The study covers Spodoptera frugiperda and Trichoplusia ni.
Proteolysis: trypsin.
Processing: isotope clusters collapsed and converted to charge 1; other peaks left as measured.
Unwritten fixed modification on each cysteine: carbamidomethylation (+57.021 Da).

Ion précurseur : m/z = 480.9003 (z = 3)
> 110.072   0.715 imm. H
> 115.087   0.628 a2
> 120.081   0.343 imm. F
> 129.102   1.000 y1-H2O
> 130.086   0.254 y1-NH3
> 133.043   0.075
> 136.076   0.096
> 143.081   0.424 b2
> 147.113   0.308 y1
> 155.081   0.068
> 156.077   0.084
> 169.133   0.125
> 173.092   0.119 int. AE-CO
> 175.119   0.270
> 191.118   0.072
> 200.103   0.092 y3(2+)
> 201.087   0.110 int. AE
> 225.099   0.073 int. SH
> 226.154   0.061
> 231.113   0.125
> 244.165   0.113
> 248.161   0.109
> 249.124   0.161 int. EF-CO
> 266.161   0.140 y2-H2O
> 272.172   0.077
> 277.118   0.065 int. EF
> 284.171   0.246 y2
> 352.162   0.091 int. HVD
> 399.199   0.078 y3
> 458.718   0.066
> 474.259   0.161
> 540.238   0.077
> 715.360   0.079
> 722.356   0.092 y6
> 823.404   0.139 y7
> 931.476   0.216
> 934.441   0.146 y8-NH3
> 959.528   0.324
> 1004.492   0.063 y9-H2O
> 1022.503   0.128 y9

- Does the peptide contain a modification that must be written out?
  No, nothing to report.

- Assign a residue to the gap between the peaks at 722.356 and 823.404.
  Gap of 101.048 observed, consistent with residue mass 101.048 for threonine (T).

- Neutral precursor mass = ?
  1439.679 Da [(m/z − 1.00728) × 3].

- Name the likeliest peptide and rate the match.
    AAEFAQTSHVDHK [0.99]

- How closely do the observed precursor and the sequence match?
  The error is -0.2 ppm relative to the theoretical m/z of 480.9004.